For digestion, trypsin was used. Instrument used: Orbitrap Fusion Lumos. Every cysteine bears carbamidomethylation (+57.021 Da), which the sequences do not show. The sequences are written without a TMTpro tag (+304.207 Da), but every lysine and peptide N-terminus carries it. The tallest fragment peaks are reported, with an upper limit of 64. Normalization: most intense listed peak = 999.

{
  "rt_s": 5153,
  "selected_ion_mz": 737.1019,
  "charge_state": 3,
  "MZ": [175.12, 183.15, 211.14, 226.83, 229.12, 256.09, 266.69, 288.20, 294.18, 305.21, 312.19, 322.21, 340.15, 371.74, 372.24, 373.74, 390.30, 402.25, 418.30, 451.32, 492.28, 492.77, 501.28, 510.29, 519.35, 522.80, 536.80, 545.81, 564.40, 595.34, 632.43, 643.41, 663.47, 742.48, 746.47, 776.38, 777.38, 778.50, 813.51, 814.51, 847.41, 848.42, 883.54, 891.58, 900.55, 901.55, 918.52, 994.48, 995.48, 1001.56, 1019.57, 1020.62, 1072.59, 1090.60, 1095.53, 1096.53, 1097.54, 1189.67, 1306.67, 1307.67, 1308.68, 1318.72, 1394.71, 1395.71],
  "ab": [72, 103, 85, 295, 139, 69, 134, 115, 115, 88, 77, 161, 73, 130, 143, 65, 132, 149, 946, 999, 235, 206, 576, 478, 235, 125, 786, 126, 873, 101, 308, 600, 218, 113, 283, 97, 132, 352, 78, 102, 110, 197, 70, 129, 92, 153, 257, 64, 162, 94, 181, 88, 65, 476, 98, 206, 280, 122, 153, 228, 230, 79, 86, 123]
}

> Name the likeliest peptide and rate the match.
LTLNGDTAVELDVLK [99%]

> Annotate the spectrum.
- y1, 451.32
- b1, 418.30
- y2, 564.40
- b8, 1090.60
- y4, 778.50
- b3, 632.43
- b4, 746.47
- b6, 918.52
- b2, 519.35
- y3, 663.47
- b7, 1019.57
- internal-VE, 229.12
- a1, 390.30
- y5, 891.58
- b9, 1189.67
- b7-H2O, 1001.56
- y6, 1020.62
- whole tag, 305.21
- b10, 1318.72
- b8-H2O, 1072.59
Probable second peptide in the scan: LPQVASPLTFATEEEIR [z=3] - y1 175.12, y2 288.20, b3 643.41, b4 742.48, y6 776.38, b5 813.51, y7 847.41, b6 900.55, y8 994.48, y9 1095.53